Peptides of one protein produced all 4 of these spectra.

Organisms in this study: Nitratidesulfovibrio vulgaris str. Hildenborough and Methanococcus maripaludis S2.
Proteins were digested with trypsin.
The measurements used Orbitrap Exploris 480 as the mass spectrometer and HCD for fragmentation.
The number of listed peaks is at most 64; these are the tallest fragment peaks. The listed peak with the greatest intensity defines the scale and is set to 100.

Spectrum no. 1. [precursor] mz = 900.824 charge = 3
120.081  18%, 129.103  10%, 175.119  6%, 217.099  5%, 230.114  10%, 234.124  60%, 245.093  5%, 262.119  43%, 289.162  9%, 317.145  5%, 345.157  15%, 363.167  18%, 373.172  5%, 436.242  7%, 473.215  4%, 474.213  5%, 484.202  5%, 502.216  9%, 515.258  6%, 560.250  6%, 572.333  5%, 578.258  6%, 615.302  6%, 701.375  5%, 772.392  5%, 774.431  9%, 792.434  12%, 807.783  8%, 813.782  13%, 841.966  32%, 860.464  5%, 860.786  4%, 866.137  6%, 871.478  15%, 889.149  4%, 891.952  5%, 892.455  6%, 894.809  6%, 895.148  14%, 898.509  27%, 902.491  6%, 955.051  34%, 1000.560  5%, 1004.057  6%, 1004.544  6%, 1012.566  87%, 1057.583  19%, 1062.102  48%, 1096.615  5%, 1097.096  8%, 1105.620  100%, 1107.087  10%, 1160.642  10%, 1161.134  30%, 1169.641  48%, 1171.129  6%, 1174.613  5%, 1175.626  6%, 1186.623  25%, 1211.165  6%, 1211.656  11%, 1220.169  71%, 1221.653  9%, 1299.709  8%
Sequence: NFTQSVDLIVNLKELDLSRPENR
Confidence: 99%
Fragment matches:
175.119,y1
289.162,y2
515.258,y4
871.478,y7
436.242,y7++
792.434,y13++
841.966,y14++
898.509,y15++
955.051,y16++
1012.566,y17++
1062.102,y18++
1105.620,y19++
1169.641,y20++
1220.169,y21++
813.782,y21+++
262.119,b2
363.167,b3
578.258,b5
1004.057,y17-NH3++
1096.615,y19-H2O++
1097.096,y19-NH3++
1160.642,y20-H2O++
1161.134,y20-NH3++
1211.165,y21-H2O++
1211.656,y21-NH3++
245.093,b2-NH3
345.157,b3-H2O
473.215,b4-H2O
560.250,b5-H2O
234.124,a2
894.809,parent-H2O+++
895.148,parent-NH3+++
230.114,internal-TQ
317.145,internal-TQS
120.081,immonium F

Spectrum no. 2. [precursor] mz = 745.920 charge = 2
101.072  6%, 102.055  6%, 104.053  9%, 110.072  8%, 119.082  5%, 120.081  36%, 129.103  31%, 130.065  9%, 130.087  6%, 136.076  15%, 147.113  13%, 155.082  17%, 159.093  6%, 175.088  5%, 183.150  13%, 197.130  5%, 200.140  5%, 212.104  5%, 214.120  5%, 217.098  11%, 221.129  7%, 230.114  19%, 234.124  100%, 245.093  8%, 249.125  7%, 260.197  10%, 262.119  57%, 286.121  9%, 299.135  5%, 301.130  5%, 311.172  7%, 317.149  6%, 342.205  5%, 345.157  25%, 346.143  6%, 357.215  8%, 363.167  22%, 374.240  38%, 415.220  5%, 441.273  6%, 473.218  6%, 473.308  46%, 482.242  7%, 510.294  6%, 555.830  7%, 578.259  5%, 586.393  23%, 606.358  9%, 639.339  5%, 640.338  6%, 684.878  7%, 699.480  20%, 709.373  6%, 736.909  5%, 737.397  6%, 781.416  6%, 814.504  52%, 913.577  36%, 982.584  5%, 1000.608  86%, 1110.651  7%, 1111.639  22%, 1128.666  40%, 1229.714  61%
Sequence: NFTQSVDLIVNLK
Confidence: 99%
Fragment matches:
147.113,y1
260.197,y2
374.240,y3
473.308,y4
586.393,y5
699.480,y6
814.504,y7
913.577,y8
1000.608,y9
1128.666,y10
1229.714,y11
262.119,b2
363.167,b3
578.259,b5
129.103,y1-H2O
130.087,y1-NH3
357.215,y3-NH3
1110.651,y10-H2O
1111.639,y10-NH3
555.830,y10-H2O++
606.358,y11-H2O++
245.093,b2-NH3
345.157,b3-H2O
346.143,b3-NH3
473.218,b4-H2O
234.124,a2
736.909,parent-H2O++
737.397,parent-NH3++
212.104,internal-TQ-H2O
214.120,internal-VN
221.129,internal-FT-CO
230.114,internal-TQ
249.125,internal-FT
299.135,internal-TQS-H2O
317.149,internal-TQS
342.205,internal-DLI
415.220,internal-SVDL
441.273,internal-VDLI
101.072,immonium Q
120.081,immonium F

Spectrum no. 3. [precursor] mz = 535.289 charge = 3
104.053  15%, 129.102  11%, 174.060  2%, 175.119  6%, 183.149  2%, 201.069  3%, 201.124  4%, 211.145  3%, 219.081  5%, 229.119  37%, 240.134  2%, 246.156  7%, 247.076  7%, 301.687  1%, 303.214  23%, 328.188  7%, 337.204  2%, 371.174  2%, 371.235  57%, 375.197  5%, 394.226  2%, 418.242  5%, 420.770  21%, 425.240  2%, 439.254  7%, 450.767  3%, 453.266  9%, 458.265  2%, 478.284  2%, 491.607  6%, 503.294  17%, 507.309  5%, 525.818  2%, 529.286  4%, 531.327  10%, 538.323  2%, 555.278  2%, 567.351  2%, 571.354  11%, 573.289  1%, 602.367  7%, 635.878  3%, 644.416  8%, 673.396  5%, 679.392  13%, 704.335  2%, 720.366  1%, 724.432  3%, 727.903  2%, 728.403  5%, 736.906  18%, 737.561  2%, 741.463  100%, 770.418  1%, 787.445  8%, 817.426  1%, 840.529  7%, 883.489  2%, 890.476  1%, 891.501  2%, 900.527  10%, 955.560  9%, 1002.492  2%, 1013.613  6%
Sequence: MDSEKILNAVKEAR
Confidence: 99%
Fragment matches:
175.119,y1
246.156,y2
375.197,y3
503.294,y4
602.367,y5
301.687,y5++
673.396,y6
337.204,y6++
787.445,y7
394.226,y7++
900.527,y8
450.767,y8++
1013.613,y9
507.309,y9++
571.354,y10++
635.878,y11++
679.392,y12++
453.266,y12+++
736.906,y13++
491.607,y13+++
247.076,b2
704.335,b6
1002.492,b9
770.418,y7-NH3
727.903,y13-H2O++
728.403,y13-NH3++
219.081,a2
529.286,parent-H2O+++
458.265,internal-SEKI
104.053,immonium M
Probably co-isolated: IDVPLIDKR, charge 2, m/z 534.83; its peaks: b2 229.119, y2 303.214, b3 328.188, y3 418.242, b4 425.240, y4 531.327, b5 538.323, y6 741.463, y7 840.529, y8 955.560

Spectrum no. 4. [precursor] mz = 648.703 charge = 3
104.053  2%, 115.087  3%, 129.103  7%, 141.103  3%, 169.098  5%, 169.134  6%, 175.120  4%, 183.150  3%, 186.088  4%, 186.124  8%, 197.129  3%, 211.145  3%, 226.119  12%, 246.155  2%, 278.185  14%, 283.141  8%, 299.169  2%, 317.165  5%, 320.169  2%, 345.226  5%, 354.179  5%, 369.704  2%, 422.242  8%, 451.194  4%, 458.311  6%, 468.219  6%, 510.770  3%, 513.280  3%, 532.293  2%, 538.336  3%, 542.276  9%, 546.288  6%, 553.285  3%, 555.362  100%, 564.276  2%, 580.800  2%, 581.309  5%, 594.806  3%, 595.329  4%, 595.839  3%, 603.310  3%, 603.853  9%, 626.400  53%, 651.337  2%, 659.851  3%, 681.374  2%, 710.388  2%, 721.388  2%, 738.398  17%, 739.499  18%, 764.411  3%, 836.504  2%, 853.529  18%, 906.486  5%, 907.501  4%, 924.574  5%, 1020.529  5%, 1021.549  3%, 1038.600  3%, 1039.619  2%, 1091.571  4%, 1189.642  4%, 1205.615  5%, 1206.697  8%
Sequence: GKMPQPVPANANLAPLVAR
Confidence: 99%
Fragment matches:
175.120,y1
246.155,y2
345.226,y3
458.311,y4
555.362,y5
278.185,y5++
626.400,y6
853.529,y8
1038.600,y10
1206.697,y12
603.853,y12++
186.124,b2
317.165,b3
542.276,b5
320.169,b6++
738.398,b7
369.704,b7++
906.486,b9
1020.529,b10
510.770,b10++
1091.571,b11
546.288,b11++
1205.615,b12
603.310,b12++
659.851,b13++
538.336,y5-NH3
836.504,y8-NH3
169.098,b2-NH3
651.337,b13-NH3++
169.134,internal-PV-CO
183.150,internal-PL-CO
186.088,internal-AN
197.129,internal-PV
211.145,internal-PL
226.119,internal-PQ
283.141,internal-PAN
354.179,internal-PANA
422.242,internal-PQPV
468.219,internal-PANAN
581.309,internal-PANANL
104.053,immonium M

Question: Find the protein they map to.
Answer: Large ribosomal subunit protein uL1 (rpl1, Q6M0L0, Methanococcus maripaludis).

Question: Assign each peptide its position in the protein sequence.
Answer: MDSEKILNAVKEAR (1-14), NFTQSVDLIVNLK (21-33), NFTQSVDLIVNLKELDLSRPENR (21-43), GKMPQPVPANANLAPLVAR (127-145).

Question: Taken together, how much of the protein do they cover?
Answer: 56/213 residues (26%).